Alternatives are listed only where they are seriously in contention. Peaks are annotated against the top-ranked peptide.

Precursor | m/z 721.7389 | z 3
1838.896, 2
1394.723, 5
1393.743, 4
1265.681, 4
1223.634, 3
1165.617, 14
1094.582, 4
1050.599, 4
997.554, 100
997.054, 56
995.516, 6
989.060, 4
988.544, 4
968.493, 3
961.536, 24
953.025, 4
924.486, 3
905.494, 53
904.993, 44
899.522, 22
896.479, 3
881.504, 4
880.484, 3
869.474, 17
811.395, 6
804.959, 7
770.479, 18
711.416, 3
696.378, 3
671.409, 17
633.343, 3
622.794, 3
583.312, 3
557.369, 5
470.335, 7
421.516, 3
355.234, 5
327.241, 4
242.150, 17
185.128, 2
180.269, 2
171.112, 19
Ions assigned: 171.112 = b2; 185.128 = int. AL; 242.150 = b3; 327.241 = a4; 355.234 = b4; 470.335 = y4; 557.369 = y5; 583.312 = b11^2+; 671.409 = y6; 711.416 = b7; 770.479 = y7; 804.959 = y14^2+; 869.474 = y15^2+; 881.504 = y8-H2O; 896.479 = y16-NH3^2+; 899.522 = y8; 904.993 = y16^2+; 905.494 = y16^2+ isotope; 953.025 = y17-NH3^2+; 961.536 = y17^2+; 988.544 = y18-NH3^2+; 997.054 = y18^2+; 997.554 = y18^2+ isotope; 1050.599 = b10; 1165.617 = b11; 1393.743 = b13
Match: AVALAERPIEDVEVNSPLIK - 0.99
Modified residues: none
Precursor error: +0.1 ppm
Intensity explained: 89%
Bonds covered: 13 of 19
Stretches of unproven order: A1-V2, P8-E10, P17-K20

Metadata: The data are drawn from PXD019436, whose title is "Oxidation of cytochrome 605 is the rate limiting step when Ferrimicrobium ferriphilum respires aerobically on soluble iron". Organism(s): Ferrimicrobium acidiphilum DSM 19497. Conditions of this sample: strain: DSM 19497; material: cells. The protease used was trypsin. Fragmentation: HCD; instrument: Orbitrap Fusion.